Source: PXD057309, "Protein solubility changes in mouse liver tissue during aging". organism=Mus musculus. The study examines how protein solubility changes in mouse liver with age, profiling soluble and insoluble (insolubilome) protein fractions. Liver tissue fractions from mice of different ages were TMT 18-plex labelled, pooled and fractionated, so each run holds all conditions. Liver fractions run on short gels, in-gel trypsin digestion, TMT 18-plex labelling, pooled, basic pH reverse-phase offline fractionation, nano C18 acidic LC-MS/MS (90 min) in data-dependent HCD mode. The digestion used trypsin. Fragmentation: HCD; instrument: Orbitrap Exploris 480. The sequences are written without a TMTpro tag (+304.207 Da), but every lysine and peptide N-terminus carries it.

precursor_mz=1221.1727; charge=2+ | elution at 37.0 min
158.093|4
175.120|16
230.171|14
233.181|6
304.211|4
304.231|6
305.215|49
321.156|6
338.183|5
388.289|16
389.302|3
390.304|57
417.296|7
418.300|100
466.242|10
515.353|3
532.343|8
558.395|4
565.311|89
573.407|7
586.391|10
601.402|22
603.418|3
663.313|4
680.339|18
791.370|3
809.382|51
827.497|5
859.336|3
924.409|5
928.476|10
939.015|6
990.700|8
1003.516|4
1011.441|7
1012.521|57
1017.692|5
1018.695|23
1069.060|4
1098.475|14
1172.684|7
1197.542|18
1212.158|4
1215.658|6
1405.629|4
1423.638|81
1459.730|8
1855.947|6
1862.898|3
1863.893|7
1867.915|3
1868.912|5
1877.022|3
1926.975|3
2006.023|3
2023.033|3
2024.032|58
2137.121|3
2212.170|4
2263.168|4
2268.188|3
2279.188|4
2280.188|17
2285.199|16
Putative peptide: LPAKPEVSSDEDVQYR (prob. 0.99)
Mods: only the fixed ones | Chemical formula: C95[13C]14H175N23[15N]4O35 | Calculated monoisotopic mass: 2440.3095 Da | Bond coverage: 14 of 15 | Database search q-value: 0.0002 | From protein: Trifunctional enzyme subunit alpha, mitochondrial (Hadha, Q8BMS1) | Position in protein: 661-676 | Organism: Mus musculus | Precursor neutral mass: 2440.331 Da | Order not shown by the fragments: P5-E6
Fragment assignments:
ion	m/z
y1	175.120
y2	338.183
y3	466.242
y4	565.311
y5	680.339
y6	809.382
y7	924.409
y8	1011.441
y9	1098.475
y10	1197.542
y12	1423.638
y13	1855.947
y13++	928.476
y14	1926.975
y15	2024.032
y15++	1012.521
b1	418.300
b2	515.353
b3	586.391
b4	1018.695
b12	1877.022
b12++	939.015
y1-NH3	158.093
y2-NH3	321.156
y5-NH3	663.313
y6-H2O	791.370
y12-H2O	1405.629
y15-H2O	2006.023
y15-H2O++	1003.516
a1	390.304
a3	558.395
a4	990.700
precursor-H2O++	1212.158
int PAK	601.402
int PAKPE	827.497
tag ion	305.215